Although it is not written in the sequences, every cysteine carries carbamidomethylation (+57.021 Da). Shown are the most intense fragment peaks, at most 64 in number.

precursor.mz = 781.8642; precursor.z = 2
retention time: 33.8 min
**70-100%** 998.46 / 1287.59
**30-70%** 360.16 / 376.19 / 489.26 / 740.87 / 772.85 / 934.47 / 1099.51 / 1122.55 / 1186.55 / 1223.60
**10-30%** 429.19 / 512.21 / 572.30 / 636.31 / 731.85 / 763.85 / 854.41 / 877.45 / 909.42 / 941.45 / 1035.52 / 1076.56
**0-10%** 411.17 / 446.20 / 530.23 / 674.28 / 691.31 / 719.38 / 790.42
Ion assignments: y4 at 376.19, y5 +I at 489.26, y6 +M[+15.9949] at 636.31, y8 +AF at 854.41, y9 +S at 941.45, y10 +G at 998.46, y11 +T at 1099.51, y12 +S at 1186.55, y13 +T at 1287.59, y7-CH4SO at 719.38, y8-CH4SO at 790.42, y9-CH4SO at 877.45, y10-CH4SO at 934.47, y11-CH4SO at 1035.52, y12-CH4SO at 1122.55, y13-CH4SO at 1223.60, b3-NH3 at 360.16, b4-H2O at 446.20, b7-H2O at 691.31, b9-H2O at 909.42, parent-H2O 2+ at 772.85
Putative peptide: QFTSTGSAFM[+15.9949]IGDGK (confident, 99%)
Elemental formula: C67H103N17O24S | Precursor error: +3.6 ppm | Explained intensity: 84% | Cleavages seen: 9 of 14 | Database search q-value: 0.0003 | Order taken from the database: Q1-F2, A8-F9, G12-K15

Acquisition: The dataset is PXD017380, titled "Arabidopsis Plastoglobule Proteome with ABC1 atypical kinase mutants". The sample was sourced from Arabidopsis thaliana. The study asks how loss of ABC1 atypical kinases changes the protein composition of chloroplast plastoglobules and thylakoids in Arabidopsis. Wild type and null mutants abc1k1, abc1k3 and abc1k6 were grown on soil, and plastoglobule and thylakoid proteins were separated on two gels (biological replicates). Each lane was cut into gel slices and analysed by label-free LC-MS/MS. Sample conditions: strain: Col-0; time: 2.5 weeks growth; medium: soil, 16 hour photoperiod. The digestion used trypsin. Instrument | Q Exactive.